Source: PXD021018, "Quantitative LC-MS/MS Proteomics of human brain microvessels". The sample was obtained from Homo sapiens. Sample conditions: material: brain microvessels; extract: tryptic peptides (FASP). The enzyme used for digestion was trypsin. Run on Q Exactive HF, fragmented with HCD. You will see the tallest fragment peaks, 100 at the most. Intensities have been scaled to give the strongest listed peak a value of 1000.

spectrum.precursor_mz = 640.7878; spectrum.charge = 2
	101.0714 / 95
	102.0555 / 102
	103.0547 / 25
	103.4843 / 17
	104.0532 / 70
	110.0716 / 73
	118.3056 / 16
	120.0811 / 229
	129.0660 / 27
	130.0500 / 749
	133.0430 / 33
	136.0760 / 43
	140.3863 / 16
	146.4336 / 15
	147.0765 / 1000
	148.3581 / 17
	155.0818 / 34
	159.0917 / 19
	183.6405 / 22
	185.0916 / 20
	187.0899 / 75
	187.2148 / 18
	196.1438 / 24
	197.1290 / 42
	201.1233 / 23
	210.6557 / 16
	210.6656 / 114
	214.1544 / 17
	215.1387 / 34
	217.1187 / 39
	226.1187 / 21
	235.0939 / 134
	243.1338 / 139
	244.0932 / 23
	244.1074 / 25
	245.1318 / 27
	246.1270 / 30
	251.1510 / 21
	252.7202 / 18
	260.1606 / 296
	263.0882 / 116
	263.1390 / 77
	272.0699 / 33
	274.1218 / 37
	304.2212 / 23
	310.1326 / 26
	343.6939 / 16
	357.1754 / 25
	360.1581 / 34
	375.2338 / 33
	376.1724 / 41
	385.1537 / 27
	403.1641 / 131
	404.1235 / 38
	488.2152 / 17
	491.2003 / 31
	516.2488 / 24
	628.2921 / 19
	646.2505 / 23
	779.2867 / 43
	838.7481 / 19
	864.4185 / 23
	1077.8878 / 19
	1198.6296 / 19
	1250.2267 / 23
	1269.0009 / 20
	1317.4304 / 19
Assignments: 147.0765: y1; 260.1606: y2; 263.0882: b2; 376.1724: b3; 491.2003: b4; 779.2867: b6; 129.0660: y1-H2O; 130.0500: y1-NH3; 243.1338: y2-NH3; 235.0939: a2; 244.0932: internal DQ; 245.1318: internal ML; 246.1270: internal C[+57.0215]L-CO; 274.1218: internal C[+57.0215]L; 357.1754: internal LDQ; 360.1581: internal MLD; 385.1537: internal C[+57.0215]LE-H2O; 403.1641: internal C[+57.0215]LE; 404.1235: internal DQC[+57.0215]; 488.2152: internal MLDQ; 516.2488: internal C[+57.0215]LEL; 101.0714: imm Q; 102.0555: imm E; 104.0532: imm M; 133.0430: imm C(cam)
Top hit: MMLDQC[+57.0215]LELQ
Confidence: 0.99
Alternatives: nothing close
PTMs: carbamidomethylation on C6 | Chemical formula: C52H89N13O18S3 | Calculated monoisotopic mass: 1279.5611 Da | Precursor mass error: -0.0 ppm | Share of listed intensity explained: 70% | Bonds covered: 6 of 9 | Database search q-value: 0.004 | Species: Homo sapiens | Neutral mass: 1279.561 Da